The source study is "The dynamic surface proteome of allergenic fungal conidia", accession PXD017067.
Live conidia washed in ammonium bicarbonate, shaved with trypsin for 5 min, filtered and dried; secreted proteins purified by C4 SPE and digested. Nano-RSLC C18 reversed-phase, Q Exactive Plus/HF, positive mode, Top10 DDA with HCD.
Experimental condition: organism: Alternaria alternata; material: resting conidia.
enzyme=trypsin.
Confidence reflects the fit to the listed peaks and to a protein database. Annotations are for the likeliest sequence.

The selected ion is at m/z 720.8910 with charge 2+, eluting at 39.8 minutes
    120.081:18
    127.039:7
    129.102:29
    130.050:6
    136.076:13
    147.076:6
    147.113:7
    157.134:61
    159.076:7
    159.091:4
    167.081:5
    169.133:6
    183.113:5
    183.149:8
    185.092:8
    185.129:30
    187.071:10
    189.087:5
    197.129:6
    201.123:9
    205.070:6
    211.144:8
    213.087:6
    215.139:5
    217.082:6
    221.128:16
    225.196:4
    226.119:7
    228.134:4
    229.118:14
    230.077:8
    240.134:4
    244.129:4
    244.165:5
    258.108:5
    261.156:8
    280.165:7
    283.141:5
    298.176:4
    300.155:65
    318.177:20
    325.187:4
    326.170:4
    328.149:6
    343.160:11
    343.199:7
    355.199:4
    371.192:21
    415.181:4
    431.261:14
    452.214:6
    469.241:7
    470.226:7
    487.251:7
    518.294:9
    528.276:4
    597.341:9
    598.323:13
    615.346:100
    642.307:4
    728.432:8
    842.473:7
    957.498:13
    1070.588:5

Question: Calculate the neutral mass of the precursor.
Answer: Subtract 1.00728 from the m/z and multiply the result by 2: 1439.767 Da.

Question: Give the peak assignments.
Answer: y1 (147.11), y2 (261.16), y3 (318.18), y4 (431.26), y5 (518.29), y6 (615.35), y7 (728.43), y8 (842.47), y9 (957.50), y10 (1070.59), b2 (185.13), b3 (300.16), b4 (371.19), y1-H2O (129.10), y2-NH3 (244.13), y6-H2O (597.34), y6-NH3 (598.32), a2 (157.13), a4 (343.20), internal DA-CO (159.08), internal PS-H2O (167.08), internal SL-H2O (183.11), internal IP-CO (183.15), internal PS (185.09), internal DA (187.07), internal SL (201.12), internal IP (211.14), internal NI (228.13), internal ID (229.12), internal DN (230.08), internal IPS-H2O (280.17), internal IPS (298.18), internal NIP (325.19), internal LDN (343.16), internal PSLG (355.20), internal DALD (415.18), internal PSLGN (469.24)

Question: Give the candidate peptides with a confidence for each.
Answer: AIDALDNIPSLGNK
Conf.: 0.99